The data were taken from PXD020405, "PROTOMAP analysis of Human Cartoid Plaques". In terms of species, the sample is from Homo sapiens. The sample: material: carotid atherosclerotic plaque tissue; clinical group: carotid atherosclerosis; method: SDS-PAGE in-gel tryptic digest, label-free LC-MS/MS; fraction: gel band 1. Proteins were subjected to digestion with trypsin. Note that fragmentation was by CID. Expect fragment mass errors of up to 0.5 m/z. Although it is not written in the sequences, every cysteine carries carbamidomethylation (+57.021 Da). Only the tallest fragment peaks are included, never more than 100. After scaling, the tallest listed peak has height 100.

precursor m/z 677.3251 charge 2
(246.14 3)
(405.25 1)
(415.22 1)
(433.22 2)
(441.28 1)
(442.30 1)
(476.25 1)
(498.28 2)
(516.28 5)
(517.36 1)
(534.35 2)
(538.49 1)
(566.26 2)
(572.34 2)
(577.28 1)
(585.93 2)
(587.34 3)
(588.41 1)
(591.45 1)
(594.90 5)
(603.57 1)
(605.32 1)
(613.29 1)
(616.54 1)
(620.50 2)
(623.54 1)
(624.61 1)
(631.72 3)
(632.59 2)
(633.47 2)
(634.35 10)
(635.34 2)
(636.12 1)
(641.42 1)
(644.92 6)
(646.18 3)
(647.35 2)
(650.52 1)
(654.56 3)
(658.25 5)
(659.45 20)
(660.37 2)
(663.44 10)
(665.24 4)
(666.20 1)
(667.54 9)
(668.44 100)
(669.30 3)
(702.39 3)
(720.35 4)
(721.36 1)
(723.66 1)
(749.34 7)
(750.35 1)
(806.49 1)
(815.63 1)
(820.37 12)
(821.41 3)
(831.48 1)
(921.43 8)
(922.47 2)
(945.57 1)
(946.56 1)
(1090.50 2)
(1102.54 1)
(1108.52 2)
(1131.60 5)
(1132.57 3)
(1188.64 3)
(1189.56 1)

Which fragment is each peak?
precursor-H2O++ = 668.44 | y8 = 820.37 | y6 = 634.35 | y9 = 921.43 | y11 = 1131.60 | b5-H2O = 516.28 | y12++ = 594.90 | b7 = 720.35 | y8 isotope = 821.41 | y12 = 1188.64 | b7-H2O = 702.39 | b6-H2O = 587.34 | y11 isotope = 1132.57 | y2 = 246.14 | b4 = 433.22 | y9 isotope = 922.47 | b11 = 1108.52 | y6 isotope = 635.34 | b5 = 534.35 | b11-H2O = 1090.50 | y12 isotope = 1189.56 | b5-H2O isotope = 517.36 | b7 isotope = 721.36 | b6-H2O isotope = 588.41

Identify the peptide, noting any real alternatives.
[+27.9949]-HGPLTADGTTEAR, very likely

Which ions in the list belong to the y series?
y2, y6, y8, y9, y11 and y12.

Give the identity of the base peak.
m/z 668.44 is assigned as precursor-H2O++, that is, the whole peptide after loss of water.

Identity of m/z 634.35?
At m/z 634.35: y6, corresponding to the last 6 residues (GTTEAR), charge 1+.